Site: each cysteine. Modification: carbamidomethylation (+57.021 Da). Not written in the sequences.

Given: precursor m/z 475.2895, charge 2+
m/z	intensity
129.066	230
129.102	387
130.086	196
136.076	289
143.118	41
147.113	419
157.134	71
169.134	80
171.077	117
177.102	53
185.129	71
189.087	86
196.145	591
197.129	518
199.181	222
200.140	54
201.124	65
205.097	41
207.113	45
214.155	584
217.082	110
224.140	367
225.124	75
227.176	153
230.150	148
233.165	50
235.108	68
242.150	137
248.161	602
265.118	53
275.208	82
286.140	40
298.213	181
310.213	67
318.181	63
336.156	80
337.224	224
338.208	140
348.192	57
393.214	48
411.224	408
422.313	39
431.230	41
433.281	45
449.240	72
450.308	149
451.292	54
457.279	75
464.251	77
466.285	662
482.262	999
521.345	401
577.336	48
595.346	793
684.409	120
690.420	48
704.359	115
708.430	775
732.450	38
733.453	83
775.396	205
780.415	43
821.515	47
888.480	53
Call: QIIIAYTK
Estimated confidence: very high, 99%
Mods: none; Theoretical neutral mass: 948.5644 Da; Bond coverage: 7 of 7; Measured neutral mass: 948.564 Da; Stretches of unproven order: none
Matched peaks:
mz,ion
129.102,y1-H2O
130.086,y1-NH3
136.076,immonium Y
147.113,y1
157.134,internal IA-CO
185.129,internal IA
199.181,internal II-CO
207.113,internal AY-CO
214.155,a2
224.140,b2-H2O
225.124,b2-NH3
227.176,internal II
230.150,y2-H2O
235.108,internal AY
242.150,b2
248.161,y2
265.118,internal YT
298.213,internal IIA
336.156,internal AYT
337.224,b3-H2O
338.208,b3-NH3
348.192,internal IAY
393.214,y3-H2O
411.224,y3
449.240,internal IAYT
450.308,b4-H2O
451.292,b4-NH3
464.251,y4-H2O
466.285,precursor-H2O++
482.262,y4
521.345,b5-H2O
577.336,y5-H2O
595.346,y5
684.409,b6-H2O
690.420,y6-H2O
708.430,y6
821.515,y7

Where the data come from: The study's record names Sulfurospirillum multivorans and Sulfurospirillum cavolei NBRC 109482. Conditions of this sample: material: cells; extract: crude extract, short SDS gel cleanup. Proteolytic enzyme: trypsin. Fragmentation: HCD; instrument: Orbitrap Fusion.